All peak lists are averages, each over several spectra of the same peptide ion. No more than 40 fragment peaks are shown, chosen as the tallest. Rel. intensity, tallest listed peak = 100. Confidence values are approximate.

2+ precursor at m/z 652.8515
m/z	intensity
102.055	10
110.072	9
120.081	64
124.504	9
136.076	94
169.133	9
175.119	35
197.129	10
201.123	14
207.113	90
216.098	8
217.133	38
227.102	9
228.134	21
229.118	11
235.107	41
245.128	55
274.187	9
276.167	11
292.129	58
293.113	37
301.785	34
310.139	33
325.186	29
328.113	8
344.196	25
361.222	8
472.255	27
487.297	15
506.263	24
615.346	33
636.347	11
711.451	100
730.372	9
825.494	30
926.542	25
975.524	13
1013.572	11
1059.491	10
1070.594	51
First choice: AYGSTNPI[+14.0157]NVVR (99%)
PTMs: methylation on I8; Chemical formula: C57H93N17O18; Calculated mass: 1303.6884 Da; Backbone bonds with an ion: 8 of 11; Protein: Small ribosomal subunit protein uS5 (rpsE, P0A7W1); Position in protein: 127-138; Protein's organism: Escherichia coli; Residues whose order the peaks leave open: A1-Y2, P7-I8, N9-V10
Identified fragments: [(136.076, "Y immonium"), (175.119, "y1"), (207.113, "a2"), (216.098, "int TN"), (235.107, "b2"), (274.187, "y2"), (292.129, "b3"), (487.297, "y4"), (711.451, "y6"), (825.494, "y7"), (926.542, "y8"), (1013.572, "y9"), (1070.594, "y10")]

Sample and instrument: Sample from Escherichia coli. Fragmentation by HCD.